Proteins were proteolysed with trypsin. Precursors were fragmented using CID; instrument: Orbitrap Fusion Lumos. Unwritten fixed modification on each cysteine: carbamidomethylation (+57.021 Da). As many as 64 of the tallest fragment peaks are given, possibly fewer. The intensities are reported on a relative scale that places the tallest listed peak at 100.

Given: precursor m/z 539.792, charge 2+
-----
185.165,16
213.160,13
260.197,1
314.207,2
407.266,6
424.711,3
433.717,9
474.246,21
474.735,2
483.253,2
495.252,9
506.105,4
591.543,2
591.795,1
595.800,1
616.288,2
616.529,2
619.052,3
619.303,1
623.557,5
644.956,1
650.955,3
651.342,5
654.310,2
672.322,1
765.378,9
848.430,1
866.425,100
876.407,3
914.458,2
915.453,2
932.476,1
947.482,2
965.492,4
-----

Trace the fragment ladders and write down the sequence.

Precursor neutral mass is 1077.569 Da (m/z 539.792, charge state 2+).

y ladder as read from the C-terminus, with water plus a proton (19.018) as the base:
y2 260.197: +241.179 = perhaps K + L/I (order unknown)
y3 407.266: +147.069 = F
y5 651.342: +244.076 = perhaps D + E, or M(+15.99) + P (order unknown)
y6 765.378: +114.036 = N
y7 866.425: +101.047 = T
y8 965.492: +99.067 = V
From: last y ion; to: whole peptide (MH+); difference: 113.08 = L/I

b series from the N-terminal end, starting value H+ (1.007):
b2 213.160: +212.153 = perhaps L/I + V (order unknown)
b3 314.207: +101.047 = T
b? 672.322: +358.115 = an open gap
b? 932.476: +260.154 = perhaps F + L/I (order unknown)
Last b -> MH+ - H2O (whole peptide): 128.09 = K

Joining the ladders at b 932.476 and y 260.197: 113.09 = L/I

Reading, N- to C-terminus: LVTN[244.076]FLK (unresolved stretches are given as masses). I and L are not distinguished.

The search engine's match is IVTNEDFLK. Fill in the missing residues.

244.076 = ED (calculated 244.070)
Peptide mass: 1077.571 Da (calculated).

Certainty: 99%
Fragment matches: y2+ (260.197); y3+ (407.266); y5+ (651.342); y6+ (765.378); y7+ (866.425); y7++ (433.717); y8+ (965.492); y8++ (483.253); b2+ (213.160); b3+ (314.207); b6+ (672.322); b8+ (932.476); y7-H2O++ (424.711); y8-H2O+ (947.482); y8-H2O++ (474.246); y8-NH3++ (474.735); b6-H2O+ (654.310); b8-H2O+ (914.458); b8-NH3+ (915.453); a2+ (185.165)